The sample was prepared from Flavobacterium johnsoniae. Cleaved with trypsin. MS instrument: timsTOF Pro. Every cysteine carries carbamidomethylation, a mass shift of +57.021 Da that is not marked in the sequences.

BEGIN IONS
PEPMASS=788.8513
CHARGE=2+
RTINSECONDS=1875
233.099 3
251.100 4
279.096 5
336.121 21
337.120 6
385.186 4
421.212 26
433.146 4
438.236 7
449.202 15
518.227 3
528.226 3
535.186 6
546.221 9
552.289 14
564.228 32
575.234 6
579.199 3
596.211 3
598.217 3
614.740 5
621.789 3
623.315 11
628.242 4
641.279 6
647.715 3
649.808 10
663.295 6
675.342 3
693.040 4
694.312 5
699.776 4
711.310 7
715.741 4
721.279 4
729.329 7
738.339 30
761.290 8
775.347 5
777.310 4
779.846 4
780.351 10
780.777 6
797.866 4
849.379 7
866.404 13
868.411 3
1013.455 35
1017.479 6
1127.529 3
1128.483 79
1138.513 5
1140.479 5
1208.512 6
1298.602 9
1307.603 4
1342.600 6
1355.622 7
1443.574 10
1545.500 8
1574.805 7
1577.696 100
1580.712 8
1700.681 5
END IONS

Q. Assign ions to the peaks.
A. 438.236 -> y(3), 623.315 -> y(5), 738.339 -> y(6), 866.404 -> y(7), 1013.455 -> y(8), 1128.483 -> y(9), 1298.602 -> y(11), 649.808 -> y(11)(2+), 279.096 -> b(2), 336.121 -> b(3), 449.202 -> b(4), 564.228 -> b(5), 711.310 -> b(6), 421.212 -> y(3)-NH3, 849.379 -> y(7)-NH3, 641.279 -> y(11)-NH3(2+), 546.221 -> b(5)-H2O, 251.100 -> a(2), 779.846 -> precursor-H2O(2+), 780.351 -> precursor-NH3(2+)

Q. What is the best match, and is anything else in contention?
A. YDGIDFQDANYQK
ID confidence: firm, 99%
Runners-up: none in contention

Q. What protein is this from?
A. Smr domain-containing protein (SAMN05444388_105254, A0A1M5P6Y6), residues 156 to 168; number of other genes with the same peptide: 1.

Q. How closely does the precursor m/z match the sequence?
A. The mass error is +2.5 ppm, as the calculated m/z is 788.8494.